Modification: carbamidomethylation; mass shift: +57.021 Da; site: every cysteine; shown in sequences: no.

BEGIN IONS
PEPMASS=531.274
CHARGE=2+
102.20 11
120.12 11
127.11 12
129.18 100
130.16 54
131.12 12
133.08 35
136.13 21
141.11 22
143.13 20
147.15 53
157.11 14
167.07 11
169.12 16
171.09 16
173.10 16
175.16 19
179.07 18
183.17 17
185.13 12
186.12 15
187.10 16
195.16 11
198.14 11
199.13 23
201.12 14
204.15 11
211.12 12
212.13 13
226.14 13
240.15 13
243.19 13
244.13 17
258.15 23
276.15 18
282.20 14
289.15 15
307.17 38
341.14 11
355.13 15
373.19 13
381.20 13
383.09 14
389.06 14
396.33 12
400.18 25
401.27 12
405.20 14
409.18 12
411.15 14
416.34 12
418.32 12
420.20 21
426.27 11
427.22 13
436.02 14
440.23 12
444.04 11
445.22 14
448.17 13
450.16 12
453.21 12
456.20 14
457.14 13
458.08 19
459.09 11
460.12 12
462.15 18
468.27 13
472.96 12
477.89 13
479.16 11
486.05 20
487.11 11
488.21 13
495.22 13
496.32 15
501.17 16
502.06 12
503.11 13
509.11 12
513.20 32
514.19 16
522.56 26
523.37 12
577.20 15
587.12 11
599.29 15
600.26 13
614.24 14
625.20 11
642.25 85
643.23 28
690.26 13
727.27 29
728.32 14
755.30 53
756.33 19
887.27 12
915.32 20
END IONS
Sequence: RNEIELCK, 0.99
Molecular formula: C43H76N14O15S
Monoisotopic mass: 1060.5335 Da
Explained intensity: 29%
Bonds covered: 5 of 7
Order not shown by the fragments: R1-E3
Assigned peaks: y(1) (147.15); y(2) (307.17); y(3) (420.20); b(3) (400.18); b(4) (513.20); b(5) (642.25); b(6) (755.30); b(7) (915.32); b(3)-NH3 (383.09); b(4)-H2O (495.22); b(5)-NH3 (625.20); a(2) (243.19); a(1) or y(1)-H2O (129.18); b(5)+i (643.23); b(6)+i (756.33)

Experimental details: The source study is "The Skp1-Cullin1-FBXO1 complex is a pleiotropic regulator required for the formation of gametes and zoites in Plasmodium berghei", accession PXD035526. Source organism: Plasmodium berghei anka. The sample: strain: ANKA; extract: anti-HA co-immunoprecipitation. Fragment masses are of low resolution, good to about 0.5 m/z.